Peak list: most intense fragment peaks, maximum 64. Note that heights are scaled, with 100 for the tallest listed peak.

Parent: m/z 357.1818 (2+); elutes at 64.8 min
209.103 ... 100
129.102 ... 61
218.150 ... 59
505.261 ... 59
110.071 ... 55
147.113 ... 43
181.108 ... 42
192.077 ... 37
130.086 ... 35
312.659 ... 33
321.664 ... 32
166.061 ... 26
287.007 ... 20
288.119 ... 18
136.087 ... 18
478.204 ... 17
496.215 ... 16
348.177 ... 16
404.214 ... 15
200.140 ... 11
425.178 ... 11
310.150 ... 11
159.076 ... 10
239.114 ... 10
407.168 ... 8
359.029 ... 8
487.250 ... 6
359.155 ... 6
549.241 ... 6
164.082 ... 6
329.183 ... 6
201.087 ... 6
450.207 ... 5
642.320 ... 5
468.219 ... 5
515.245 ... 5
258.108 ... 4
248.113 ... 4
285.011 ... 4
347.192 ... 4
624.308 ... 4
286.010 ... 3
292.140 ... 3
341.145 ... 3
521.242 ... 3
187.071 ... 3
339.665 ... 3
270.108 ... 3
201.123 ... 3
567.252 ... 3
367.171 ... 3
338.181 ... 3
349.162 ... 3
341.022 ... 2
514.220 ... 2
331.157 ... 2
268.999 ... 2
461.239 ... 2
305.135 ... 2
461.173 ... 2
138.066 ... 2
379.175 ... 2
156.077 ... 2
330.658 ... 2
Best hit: AHDTAAK [less likely]; else HADTAAK [less likely]; else HATDAAK [less likely]
Neutral mass: 712.349 Da
Fragment matches for the leading candidate: y1+ (147.113) | y2+ (218.150) | y5+ (505.261) | y6+ (642.320) | y6++ (321.664) | b2+ (209.103) | b4+ (425.178) | b5+ (496.215) | b6+ (567.252) | y1-H2O+ (129.102) | y1-NH3+ (130.086) | y2-H2O+ (200.140) | y2-NH3+ (201.123) | y5-H2O+ (487.250) | y6-H2O+ (624.308) | y6-H2O++ (312.659) | b4-H2O+ (407.168) | b5-H2O+ (478.204) | b6-H2O+ (549.241) | a2+ (181.108) | a5+ (468.219) | parent-H2O++ (348.177) | internal DTA-H2O (270.108) | internal DTA (288.119) | internal DTAA (359.155) | Imm-H (110.071)

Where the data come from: The sample under study is from Mus musculus. The sample was digested using trypsin. Fragmentation by HCD.